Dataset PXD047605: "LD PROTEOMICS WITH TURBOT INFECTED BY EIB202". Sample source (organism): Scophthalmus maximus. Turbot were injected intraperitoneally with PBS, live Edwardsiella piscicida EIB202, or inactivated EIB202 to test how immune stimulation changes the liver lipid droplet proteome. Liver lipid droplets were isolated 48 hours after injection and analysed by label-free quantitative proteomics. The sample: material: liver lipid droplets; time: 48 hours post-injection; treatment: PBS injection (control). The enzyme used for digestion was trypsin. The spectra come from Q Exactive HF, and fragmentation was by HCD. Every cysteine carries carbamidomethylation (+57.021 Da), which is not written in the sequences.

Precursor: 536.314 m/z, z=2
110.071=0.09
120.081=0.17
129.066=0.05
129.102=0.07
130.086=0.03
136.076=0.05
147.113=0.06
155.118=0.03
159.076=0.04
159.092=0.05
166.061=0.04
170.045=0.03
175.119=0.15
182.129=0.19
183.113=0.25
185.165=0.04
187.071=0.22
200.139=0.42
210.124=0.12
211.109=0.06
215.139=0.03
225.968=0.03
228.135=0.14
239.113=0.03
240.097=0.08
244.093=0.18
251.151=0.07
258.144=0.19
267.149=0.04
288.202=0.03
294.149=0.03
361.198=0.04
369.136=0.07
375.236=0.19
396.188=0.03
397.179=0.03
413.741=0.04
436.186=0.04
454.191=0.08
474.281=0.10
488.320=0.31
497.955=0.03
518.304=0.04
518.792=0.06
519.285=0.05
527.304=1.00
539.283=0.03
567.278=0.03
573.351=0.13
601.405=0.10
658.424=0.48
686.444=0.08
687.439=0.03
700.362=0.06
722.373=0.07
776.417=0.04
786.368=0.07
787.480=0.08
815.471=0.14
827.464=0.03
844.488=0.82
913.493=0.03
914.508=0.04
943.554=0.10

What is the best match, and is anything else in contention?
QVGEGLLSIR
Confidence: 99%
Other candidates: n/a

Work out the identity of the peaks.
159.076 is internal GE-28; 175.119 is y1; 187.071 is internal GE; 200.139 is a2; 210.124 is b2-18; 211.109 is b2-17; 228.135 is b2; 244.093 is internal GEG; 267.149 is b3-18; 288.202 is y2; 375.236 is y3; 396.188 is b4-18; 413.741 is y8-18^2+; 454.191 is b5-17; 488.320 is y4; 527.304 is precursor-18^2+; 567.278 is b6-17; 601.405 is y5; 658.424 is y6; 827.464 is y8-17; 844.488 is y8; 943.554 is y9

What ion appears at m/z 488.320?
At m/z 488.320: y4, corresponding to the last 4 residues (LSIR), charge 1+.

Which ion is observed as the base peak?
That peak, m/z 527.304, is precursor-18^2+: the whole peptide after loss of water.

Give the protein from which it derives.
BTB domain-containing protein (F2P81_014969, A0A6A4SJG5), residues 806 to 815; number of other genes with the same peptide: 1.

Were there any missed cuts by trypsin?
No, none.